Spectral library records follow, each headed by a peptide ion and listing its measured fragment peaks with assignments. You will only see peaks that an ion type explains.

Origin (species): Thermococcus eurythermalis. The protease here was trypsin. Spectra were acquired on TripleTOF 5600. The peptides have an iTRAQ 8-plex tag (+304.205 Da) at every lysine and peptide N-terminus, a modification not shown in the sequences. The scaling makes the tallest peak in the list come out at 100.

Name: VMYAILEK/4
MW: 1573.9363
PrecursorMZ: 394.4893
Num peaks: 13
136.074 100 imm Y
235.108 21 internal YA
305.210 25 intact tag
376.279 25 a1+
404.286 54 b1+
451.311 37 y1+
535.314 54 b2+
562.333 17 y2-H2O+
580.351 25 y2+
670.387 21 a3+
693.415 30 y3+
698.391 58 b3+
769.396 29 b4+
Confidence in the match: high, 99%